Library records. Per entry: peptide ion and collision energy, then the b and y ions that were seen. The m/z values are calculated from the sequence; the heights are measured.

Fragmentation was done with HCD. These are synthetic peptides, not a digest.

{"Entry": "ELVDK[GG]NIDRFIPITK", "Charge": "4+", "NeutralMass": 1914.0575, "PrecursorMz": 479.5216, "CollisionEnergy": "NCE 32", "mz": [147.113, 229.652, 243.134, 248.160, 342.202, 361.245, 437.779, 458.297, 495.293, 525.295, 551.835, 558.318, 608.856, 699.367, 729.925, 787.438], "intensity": [33, 33, 10, 84, 5, 13, 10, 100, 47, 5, 32, 9, 44, 37, 4, 16], "label": ["y1", "y4^2+", "b2", "y2", "b3", "y3", "y7^2+", "y4", "y8^2+", "y12^3+", "y9^2+", "y13^3+", "y10^2+", "b5", "y11^2+", "y12^2+"]}

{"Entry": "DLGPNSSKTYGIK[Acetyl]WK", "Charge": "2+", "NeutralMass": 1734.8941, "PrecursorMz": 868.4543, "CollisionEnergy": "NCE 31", "mz": [147.113, 229.118, 286.140, 333.192, 497.235, 503.298, 584.267, 616.382, 620.340, 673.403, 677.362, 725.888, 754.399, 795.402, 810.941, 836.466, 900.442, 937.514, 1063.505, 1065.609, 1120.527, 1152.641, 1233.611, 1239.673, 1353.716, 1403.717, 1450.769, 1507.790], "intensity": [21, 11, 4, 67, 6, 43, 3, 8, 3, 23, 4, 58, 100, 4, 34, 27, 8, 39, 8, 22, 8, 23, 15, 22, 6, 17, 10, 7], "label": ["y1", "b2", "b3", "y2", "b5", "y3", "b6", "y4", "y10^2+", "y5", "y11^2+", "y12^2+", "y13^2+", "b14^2+", "y14^2+", "y6", "b9", "y7", "b10", "y8", "b11", "y9", "b12", "y10", "y11", "b13", "y12", "y13"]}

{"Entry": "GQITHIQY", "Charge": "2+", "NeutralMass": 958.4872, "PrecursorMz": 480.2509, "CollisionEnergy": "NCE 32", "mz": [182.081, 186.087, 299.171, 310.140, 325.685, 400.219, 423.224, 537.278, 560.283, 650.362, 661.330, 774.414, 778.421], "intensity": [45, 100, 4, 6, 5, 1, 7, 15, 19, 19, 25, 32, 8], "label": ["y1", "b2", "b3", "y2", "b6^2+", "b4", "y3", "b5", "y4", "b6", "y5", "y6", "b7"]}